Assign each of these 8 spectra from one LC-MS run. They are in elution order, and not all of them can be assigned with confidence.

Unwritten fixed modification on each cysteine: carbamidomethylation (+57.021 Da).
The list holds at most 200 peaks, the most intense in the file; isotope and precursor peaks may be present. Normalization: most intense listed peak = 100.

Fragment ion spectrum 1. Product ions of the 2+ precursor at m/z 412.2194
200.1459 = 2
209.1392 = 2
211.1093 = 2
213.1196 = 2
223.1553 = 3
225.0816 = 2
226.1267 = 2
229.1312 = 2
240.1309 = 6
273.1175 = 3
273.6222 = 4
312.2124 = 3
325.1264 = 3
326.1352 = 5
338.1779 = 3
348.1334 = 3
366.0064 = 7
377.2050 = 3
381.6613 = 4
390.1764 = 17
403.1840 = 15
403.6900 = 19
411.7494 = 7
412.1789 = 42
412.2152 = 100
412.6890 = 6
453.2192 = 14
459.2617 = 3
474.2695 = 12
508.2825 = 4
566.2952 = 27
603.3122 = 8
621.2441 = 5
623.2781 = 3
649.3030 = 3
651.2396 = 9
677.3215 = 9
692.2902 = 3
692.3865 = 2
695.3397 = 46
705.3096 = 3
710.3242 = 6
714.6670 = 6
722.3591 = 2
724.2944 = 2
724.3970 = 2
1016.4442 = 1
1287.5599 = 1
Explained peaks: -
Proposed sequence: no reliable match

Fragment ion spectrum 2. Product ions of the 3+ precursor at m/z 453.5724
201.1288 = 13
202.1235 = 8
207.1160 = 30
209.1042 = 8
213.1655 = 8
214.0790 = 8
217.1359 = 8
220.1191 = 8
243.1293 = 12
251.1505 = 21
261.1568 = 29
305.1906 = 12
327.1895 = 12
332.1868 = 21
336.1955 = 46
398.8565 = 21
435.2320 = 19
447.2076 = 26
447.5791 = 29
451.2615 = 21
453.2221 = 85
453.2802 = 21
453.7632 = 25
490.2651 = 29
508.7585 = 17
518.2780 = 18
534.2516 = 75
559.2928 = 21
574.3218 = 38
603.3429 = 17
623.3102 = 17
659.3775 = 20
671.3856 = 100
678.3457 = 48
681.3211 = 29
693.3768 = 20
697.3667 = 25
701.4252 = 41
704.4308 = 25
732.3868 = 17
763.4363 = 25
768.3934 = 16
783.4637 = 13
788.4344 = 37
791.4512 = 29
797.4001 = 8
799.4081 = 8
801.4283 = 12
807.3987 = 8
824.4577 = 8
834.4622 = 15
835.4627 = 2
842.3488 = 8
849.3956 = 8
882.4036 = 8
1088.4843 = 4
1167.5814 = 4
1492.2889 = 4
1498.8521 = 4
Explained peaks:
603.3429 y6
732.3868 y7
508.7585 y9^2
559.2928 y10^2
490.2651 b4
435.2320 b7^2
Proposed sequence: QLTFHEIGQSAK, 0.90

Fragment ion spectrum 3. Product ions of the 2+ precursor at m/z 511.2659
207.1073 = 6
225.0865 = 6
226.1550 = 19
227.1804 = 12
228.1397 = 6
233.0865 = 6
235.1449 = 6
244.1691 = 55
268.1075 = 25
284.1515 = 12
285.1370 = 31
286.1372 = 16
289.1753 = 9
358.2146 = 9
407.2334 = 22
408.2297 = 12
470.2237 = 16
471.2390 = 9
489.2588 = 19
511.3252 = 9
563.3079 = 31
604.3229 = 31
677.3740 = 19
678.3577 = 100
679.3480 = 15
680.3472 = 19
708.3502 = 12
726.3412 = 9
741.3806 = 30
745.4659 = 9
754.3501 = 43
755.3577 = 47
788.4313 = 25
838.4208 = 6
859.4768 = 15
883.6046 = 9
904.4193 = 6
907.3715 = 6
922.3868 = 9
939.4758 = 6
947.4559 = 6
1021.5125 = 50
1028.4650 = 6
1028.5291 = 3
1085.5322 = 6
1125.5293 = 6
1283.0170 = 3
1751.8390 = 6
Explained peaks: -
Proposed sequence: no confident match

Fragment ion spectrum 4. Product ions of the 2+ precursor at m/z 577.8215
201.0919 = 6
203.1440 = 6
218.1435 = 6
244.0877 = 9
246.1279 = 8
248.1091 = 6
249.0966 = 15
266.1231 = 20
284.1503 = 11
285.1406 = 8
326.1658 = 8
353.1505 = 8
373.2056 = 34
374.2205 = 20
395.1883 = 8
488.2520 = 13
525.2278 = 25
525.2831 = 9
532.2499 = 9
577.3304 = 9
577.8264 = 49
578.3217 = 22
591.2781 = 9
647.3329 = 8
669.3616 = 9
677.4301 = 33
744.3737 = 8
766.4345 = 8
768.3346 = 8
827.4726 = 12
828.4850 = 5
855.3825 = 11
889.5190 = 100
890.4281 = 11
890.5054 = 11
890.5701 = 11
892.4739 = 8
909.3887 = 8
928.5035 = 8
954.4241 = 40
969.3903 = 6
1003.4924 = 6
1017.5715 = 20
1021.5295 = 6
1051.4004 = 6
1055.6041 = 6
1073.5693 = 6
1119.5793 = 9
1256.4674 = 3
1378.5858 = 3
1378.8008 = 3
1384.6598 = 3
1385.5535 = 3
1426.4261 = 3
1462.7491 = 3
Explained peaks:
677.4301 y5
889.5190 y7
1017.5715 y8
266.1231 b2
591.2781 b5
248.1091 b2-H2O
249.0966 b2-NH3
Proposed sequence: HQPDLIYLR, 0.70

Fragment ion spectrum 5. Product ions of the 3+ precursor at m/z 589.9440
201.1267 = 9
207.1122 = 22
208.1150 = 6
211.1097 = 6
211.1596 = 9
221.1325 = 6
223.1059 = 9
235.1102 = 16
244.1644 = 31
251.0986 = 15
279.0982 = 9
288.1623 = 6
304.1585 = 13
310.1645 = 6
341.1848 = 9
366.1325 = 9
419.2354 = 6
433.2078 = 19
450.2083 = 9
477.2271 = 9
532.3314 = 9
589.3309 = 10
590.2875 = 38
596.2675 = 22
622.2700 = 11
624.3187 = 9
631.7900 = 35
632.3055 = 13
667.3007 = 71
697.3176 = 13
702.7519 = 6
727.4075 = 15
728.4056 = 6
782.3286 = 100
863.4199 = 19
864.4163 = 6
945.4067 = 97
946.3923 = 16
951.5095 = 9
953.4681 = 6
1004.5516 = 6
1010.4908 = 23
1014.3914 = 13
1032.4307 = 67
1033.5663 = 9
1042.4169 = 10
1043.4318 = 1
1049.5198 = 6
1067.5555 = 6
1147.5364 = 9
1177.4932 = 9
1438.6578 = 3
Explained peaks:
244.1644 y2
419.2354 b3
532.3314 b4
863.4199 b7
1010.4908 b8
1147.5364 b9
631.7900 b10^2
697.3176 b11^2
864.4163 b7+i
Proposed sequence: RVYITDDFHDMMPK, 0.95

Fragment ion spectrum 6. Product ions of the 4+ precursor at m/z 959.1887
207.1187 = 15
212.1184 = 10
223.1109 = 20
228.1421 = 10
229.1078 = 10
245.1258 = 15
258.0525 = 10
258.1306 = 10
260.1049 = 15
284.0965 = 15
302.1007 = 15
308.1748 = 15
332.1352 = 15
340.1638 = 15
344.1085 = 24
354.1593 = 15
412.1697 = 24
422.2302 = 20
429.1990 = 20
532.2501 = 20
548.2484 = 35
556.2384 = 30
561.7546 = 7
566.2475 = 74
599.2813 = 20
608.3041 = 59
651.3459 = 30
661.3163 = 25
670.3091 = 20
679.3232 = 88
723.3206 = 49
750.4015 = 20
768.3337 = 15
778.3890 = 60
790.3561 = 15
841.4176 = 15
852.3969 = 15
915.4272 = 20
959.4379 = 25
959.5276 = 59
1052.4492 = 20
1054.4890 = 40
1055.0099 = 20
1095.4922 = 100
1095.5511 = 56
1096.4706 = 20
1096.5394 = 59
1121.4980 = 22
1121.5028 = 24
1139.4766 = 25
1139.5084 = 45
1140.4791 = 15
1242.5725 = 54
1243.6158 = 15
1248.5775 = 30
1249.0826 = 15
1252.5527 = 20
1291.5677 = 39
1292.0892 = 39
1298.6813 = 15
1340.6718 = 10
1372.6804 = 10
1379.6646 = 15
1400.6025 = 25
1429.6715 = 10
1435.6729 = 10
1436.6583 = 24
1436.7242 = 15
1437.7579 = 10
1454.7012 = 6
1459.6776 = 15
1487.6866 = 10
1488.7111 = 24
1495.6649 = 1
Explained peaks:
422.2302 y3
608.3041 y5
723.3206 y6
1095.4922 y9
548.2484 y9^2
1242.5725 y10
1379.6646 y11
1436.6583 y12
1054.4890 y18^2
1291.5677 y23^2
566.2475 b5
679.3232 b6
340.1638 b6^2
778.3890 b7
1052.4492 b9
1139.5084 b10
670.3091 b12^2
354.1593 b3-H2O
661.3163 b6-H2O
1121.4980 b10-H2O
1435.6729 b14-H2O
750.4015 a7
245.1258 int(FP)
260.1049 int(VC)
Proposed sequence: FSHGHIVCNSLSGGSWGDELKEGHFPFQDGEQFK, 0.90

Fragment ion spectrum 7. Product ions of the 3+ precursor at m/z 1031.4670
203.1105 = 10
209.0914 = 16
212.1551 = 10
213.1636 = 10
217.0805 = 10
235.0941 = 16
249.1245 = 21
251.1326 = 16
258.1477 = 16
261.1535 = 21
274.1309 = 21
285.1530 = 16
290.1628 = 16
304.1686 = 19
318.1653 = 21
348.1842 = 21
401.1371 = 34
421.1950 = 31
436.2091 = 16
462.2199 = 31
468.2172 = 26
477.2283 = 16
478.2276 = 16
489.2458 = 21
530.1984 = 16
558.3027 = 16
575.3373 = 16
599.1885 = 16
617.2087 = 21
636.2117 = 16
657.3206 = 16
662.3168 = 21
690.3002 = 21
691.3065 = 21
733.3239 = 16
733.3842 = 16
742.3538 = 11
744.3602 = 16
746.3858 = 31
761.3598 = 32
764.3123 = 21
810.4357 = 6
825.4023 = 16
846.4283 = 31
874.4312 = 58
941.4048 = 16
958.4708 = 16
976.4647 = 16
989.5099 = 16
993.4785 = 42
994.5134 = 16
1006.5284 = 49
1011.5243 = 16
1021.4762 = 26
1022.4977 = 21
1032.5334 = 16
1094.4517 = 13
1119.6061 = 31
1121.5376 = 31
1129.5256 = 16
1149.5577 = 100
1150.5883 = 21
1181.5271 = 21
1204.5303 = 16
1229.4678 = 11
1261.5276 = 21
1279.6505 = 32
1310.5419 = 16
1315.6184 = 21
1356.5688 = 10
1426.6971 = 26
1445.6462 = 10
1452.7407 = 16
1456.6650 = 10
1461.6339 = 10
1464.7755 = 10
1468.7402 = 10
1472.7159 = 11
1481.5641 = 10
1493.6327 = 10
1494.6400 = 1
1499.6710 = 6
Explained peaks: -
Proposed sequence: unidentified

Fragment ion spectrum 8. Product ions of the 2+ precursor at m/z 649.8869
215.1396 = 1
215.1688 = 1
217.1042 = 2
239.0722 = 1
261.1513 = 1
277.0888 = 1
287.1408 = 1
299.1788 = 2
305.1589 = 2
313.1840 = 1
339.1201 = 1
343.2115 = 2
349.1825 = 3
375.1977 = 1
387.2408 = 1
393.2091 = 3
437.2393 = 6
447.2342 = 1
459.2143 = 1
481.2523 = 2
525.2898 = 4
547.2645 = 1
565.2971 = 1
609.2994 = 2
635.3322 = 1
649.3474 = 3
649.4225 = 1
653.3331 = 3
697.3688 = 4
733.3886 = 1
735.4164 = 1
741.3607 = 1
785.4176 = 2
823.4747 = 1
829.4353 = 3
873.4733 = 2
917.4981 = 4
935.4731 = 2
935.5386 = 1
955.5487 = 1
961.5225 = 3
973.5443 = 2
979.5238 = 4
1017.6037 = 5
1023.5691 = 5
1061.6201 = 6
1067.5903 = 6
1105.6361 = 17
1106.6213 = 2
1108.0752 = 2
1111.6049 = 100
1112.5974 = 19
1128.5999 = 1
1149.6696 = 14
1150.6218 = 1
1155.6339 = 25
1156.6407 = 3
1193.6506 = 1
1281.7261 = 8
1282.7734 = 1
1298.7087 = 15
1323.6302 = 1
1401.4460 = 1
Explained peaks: -
Proposed sequence: unassigned

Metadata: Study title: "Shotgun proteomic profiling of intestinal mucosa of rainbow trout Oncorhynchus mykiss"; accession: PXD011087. Sample species: Oncorhynchus mykiss. Conditions of this sample: material: posterior intestinal mucosa; treatment: Yersinia ruckeri biotype 1 (CSF007-82) bath exposure; time: 3 days post exposure; extract: FASP tryptic digest. Cleavage enzyme: trypsin. The mass spectrometer was TripleTOF 5600.